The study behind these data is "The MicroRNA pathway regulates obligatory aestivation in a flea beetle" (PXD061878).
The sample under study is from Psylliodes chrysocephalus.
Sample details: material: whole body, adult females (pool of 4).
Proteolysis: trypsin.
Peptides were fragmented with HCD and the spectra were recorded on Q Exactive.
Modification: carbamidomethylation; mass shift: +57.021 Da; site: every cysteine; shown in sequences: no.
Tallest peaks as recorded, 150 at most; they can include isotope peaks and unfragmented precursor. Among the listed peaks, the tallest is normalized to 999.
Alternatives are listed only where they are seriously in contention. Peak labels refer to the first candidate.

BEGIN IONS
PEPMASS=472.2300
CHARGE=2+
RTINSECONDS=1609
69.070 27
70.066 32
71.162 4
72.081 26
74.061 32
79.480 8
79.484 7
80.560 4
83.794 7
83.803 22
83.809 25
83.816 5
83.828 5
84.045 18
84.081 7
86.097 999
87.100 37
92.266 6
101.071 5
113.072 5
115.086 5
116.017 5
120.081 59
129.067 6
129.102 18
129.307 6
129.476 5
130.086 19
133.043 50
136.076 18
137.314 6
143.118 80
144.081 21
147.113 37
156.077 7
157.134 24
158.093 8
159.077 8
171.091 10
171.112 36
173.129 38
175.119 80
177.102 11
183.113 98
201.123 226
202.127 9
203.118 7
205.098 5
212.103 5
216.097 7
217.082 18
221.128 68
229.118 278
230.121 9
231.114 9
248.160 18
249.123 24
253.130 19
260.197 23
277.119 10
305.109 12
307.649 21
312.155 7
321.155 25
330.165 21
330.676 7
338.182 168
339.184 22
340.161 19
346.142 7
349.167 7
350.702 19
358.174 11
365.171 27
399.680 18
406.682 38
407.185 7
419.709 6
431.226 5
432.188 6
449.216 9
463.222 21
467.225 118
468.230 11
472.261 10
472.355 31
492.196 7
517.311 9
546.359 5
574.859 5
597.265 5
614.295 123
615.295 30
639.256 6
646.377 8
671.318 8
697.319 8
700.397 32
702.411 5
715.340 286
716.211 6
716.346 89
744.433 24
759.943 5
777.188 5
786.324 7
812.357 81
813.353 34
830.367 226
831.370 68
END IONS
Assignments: 175.12 (y1), 338.18 (y2), 467.23 (y3), 614.30 (y4), 307.65 (y4++), 715.34 (y5), 358.17 (y5++), 830.37 (y6), 229.12 (b2), 330.17 (b3), 158.09 (y1-NH3), 321.16 (y2-NH3), 449.22 (y3-H2O), 597.27 (y4-NH3), 349.17 (y5-H2O++), 812.36 (y6-H2O), 406.68 (y6-H2O++), 312.16 (b3-H2O), 201.12 (a2), 463.22 (precursor-H2O++), 217.08 (int. DT), 221.13 (int. TF-CO), 231.11 (int. TF-H2O), 249.12 (int. TF), 277.12 (int. FE), 74.06 (immonium T), 84.05 (immonium E-H2O), 86.10 (immonium L/I), 120.08 (immonium F), 136.08 (immonium Y), 87.10 (immonium L/I iso1), 202.13 (a2 iso1), 230.12 (b2 iso1), 339.18 (y2 iso1), 407.19 (y6-H2O++ iso1), 468.23 (y3 iso1), 615.30 (y4 iso1), 716.35 (y5 iso1), 813.35 (y6-H2O iso1), 831.37 (y6 iso1)
Leading candidate: IDTFEYR
Match confidence: near certain, 99%
Other contenders: -
Molecular formula: C43H62N10O14; Calculated monoisotopic mass: 942.4447 Da; Precursor mass error: +0.8 ppm; Cleavages seen: 6 of 6; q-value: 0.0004; Protein: Titin (PSYICH_LOCUS13344, A0A9P0D1M7); Organism: Psylliodes chrysocephalus; Measured neutral mass: 942.445 Da